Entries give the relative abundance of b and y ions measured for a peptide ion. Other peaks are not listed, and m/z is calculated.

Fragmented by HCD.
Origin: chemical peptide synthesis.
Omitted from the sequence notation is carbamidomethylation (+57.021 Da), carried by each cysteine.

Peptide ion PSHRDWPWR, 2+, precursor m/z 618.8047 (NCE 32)
175.119 51 y1
438.709 5 b7^2
458.251 16 y3
478.252 6 b4
526.762 11 y7^2
531.749 5 b8^2
570.278 8 y8^2
593.279 91 b5
644.330 100 y4
759.357 12 y5
779.358 19 b6
1062.490 15 b8

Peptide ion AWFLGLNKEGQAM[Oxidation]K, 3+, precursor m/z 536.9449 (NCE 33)
147.113 16 y1
258.124 100 b2
294.148 10 y2
365.185 7 y3
404.205 2 y7^2
405.192 14 b3
461.227 10 y8^2
493.244 2 y4
517.769 7 y9^2
518.276 5 b4
530.285 2 b9^2
546.279 53 y10^2
550.265 14 y5
602.821 44 y11^2
676.356 70 y12^2
679.308 14 y6
769.395 3 y13^2
807.403 8 y7
921.446 12 y8
1034.530 2 y9
1059.562 2 b9
1091.551 13 y10
1204.635 1 y11

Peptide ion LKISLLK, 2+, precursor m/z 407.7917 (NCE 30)
147.113 26 y1
242.186 18 b2
260.197 20 y2
351.250 19 y6^2
355.270 6 b3
373.281 9 y3
442.302 5 b4
460.313 29 y4
555.386 13 b5
573.397 100 y5
668.471 2 b6
701.492 31 y6

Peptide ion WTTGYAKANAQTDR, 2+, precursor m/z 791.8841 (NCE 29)
175.119 27 y1
288.134 16 b2
290.146 3 y2
389.182 1 b3
391.194 6 y3
446.203 6 b4
452.236 6 y8^2
487.754 8 y9^2
519.252 8 y4
569.286 6 y10^2
590.289 12 y5
597.797 28 y11^2
609.267 8 b5
648.321 100 y12^2
680.304 6 b6
698.844 62 y13^2
704.332 30 y6
775.369 76 y7
808.399 5 b7
879.436 7 b8
903.464 46 y8
974.501 56 y9
993.479 2 b9
1064.516 2 b10
1137.565 14 y10
1192.575 2 b11
1194.586 23 y11
1295.634 31 y12
1396.682 6 y13
1408.649 6 b13

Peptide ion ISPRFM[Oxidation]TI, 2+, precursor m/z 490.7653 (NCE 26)
132.102 8 y1
201.123 41 b2
233.150 27 y2
374.694 2 b6^2
390.707 32 y6^2
425.218 9 b7^2
434.223 4 y7^2
454.277 4 b4
601.346 2 b5
683.354 2 y5
748.381 9 b6
780.407 100 y6
849.429 9 b7
867.439 35 y7

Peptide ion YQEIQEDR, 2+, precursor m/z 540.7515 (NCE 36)
175.119 38 y1
290.146 19 y2
292.129 29 b2
419.188 13 y3
421.172 9 b3
547.247 32 y4
660.331 41 y5
789.374 100 y6
917.432 12 y7

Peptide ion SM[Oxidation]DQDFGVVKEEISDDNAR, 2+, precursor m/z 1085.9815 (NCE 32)
175.119 19 y1
235.075 19 b2
246.156 9 y2
350.102 11 b3
360.199 53 y3
475.226 43 y4
478.160 8 b4
588.778 13 y10^2
590.253 9 y5
593.187 18 b5
677.285 42 y6
716.357 8 y13^2
740.256 7 b6
789.892 47 y14^2
790.369 46 y7
797.277 10 b7
847.405 16 y15^2
896.345 12 b8
911.434 26 y16^2
919.412 43 y8
968.948 27 y17^2
995.414 9 b9
1048.454 72 y9
1176.549 85 y10
1252.551 8 b11
1275.618 100 y11
1374.686 18 y12
1431.707 61 y13
1578.776 32 y14
1693.803 14 y15

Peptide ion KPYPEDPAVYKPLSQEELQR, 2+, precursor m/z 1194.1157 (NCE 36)
175.119 14 y1
226.155 16 b2
303.178 3 y2
389.218 48 b3
416.262 11 y3
545.304 14 y4
615.314 6 b5
695.870 4 y11^2
730.341 48 b6
829.449 18 y14^2
889.437 6 y7
1000.010 16 y17^2
1002.521 5 y8
1099.574 100 y9
1160.562 6 b10
1227.669 21 y10
1390.733 34 y11
1489.801 7 y12
1560.838 8 y13
1657.891 69 y14
1999.013 8 y17

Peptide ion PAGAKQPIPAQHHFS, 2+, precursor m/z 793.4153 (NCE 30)
169.097 7 b2
226.119 23 b3
297.156 52 b4
390.177 35 y3
425.251 40 b5
527.236 22 y4
553.309 56 b6
598.830 15 b12^2
667.360 33 b13^2
709.370 9 y13^2
740.894 28 b14^2
763.446 42 b8
823.385 100 y7
1033.521 97 y9
1059.595 17 b11
1196.653 24 b12

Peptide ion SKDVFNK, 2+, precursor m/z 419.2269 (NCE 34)
147.113 40 y1
216.134 32 b2
261.156 80 y2
331.161 31 b3
375.711 13 y6^2
408.224 61 y3
430.230 14 b4
507.293 29 y4
577.298 4 b5
622.320 100 y5
691.341 2 b6
750.414 5 y6

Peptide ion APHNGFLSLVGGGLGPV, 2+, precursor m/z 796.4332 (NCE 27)
215.139 100 y2
272.160 69 y3
306.156 2 b3
385.245 6 y4
420.199 2 b4
442.266 5 y5
469.248 1 b9^2
499.287 5 y6
518.782 1 b10^2
556.309 21 y7
575.804 1 b12^2
604.315 7 b13^2
624.289 4 b6
655.377 7 y8
660.857 3 b14^2
689.367 5 b15^2
737.373 8 b7
737.894 2 b16^2
768.461 2 y9
824.405 4 b8
855.493 3 y10
937.489 11 b9
1036.557 30 b10
1093.579 6 b11
1150.600 6 b12
1207.622 13 b13
1320.706 31 b14
1377.727 32 b15

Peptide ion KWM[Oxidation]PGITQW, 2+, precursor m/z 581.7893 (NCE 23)
205.097 73 y1
308.649 1 b5^2
315.182 3 b2
333.156 21 y2
365.191 3 b6^2
415.715 8 b7^2
434.203 39 y3
462.217 77 b3
479.744 6 b8^2
547.287 1 y4
559.270 4 b4
616.291 5 b5
701.362 82 y6
729.375 94 b6
830.423 40 b7
848.397 4 y7
958.482 100 b8

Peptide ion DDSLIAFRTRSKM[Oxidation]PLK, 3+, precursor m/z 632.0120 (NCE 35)
147.113 100 y1
231.061 68 b2
260.197 18 y2
318.093 54 b3
357.250 23 y3
431.177 15 b4
504.285 4 y4
588.312 5 b10^2
675.887 12 y11^2
695.875 32 b12^2
732.429 14 y12^2
769.393 17 b13^2
788.971 10 y13^2
832.487 14 y14^2
874.462 13 b15^2
1019.516 4 b9